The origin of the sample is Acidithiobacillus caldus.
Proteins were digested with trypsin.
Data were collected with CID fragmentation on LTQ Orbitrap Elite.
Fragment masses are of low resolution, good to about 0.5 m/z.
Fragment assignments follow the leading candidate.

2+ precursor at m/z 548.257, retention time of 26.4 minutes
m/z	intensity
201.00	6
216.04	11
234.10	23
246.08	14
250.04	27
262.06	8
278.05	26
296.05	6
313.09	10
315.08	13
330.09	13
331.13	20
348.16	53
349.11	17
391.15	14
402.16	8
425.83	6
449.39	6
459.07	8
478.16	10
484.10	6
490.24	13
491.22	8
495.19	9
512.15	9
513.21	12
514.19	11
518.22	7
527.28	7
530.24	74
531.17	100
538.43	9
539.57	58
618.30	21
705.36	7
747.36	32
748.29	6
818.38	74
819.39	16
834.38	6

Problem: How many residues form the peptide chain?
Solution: Number of residues: 9.

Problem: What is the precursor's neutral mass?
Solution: Result 1094.499 Da; calc: (m/z − 1.00728) × 2.

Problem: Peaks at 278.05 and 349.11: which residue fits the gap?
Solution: The match is alanine (A): gap 71.06, residue mass 71.04.

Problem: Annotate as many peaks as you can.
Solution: 262.06 [y2], 391.15 [y3], 490.24 [y4], 246.08 [y4(2+)], 618.30 [y5], 747.36 [y6], 818.38 [y7], 278.05 [b2], 349.11 [b3], 478.16 [b4], 705.36 [b6], 834.38 [b7], 331.13 [b3-H2O], 250.04 [a2], 539.57 [p-H2O(2+)], 748.29 [y6 iso1], 819.39 [y7 iso1]

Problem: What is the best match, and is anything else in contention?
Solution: NYAEQVESR [90%]

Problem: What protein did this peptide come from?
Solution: DNA gyrase subunit B (gyrB, A0A1E7YJ33), residues 689 to 697.

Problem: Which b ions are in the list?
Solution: b2, b3, b4, b6 and b7.

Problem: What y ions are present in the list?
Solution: y2, y3, y4, y5, y6 and y7.

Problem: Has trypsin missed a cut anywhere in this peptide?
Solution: None.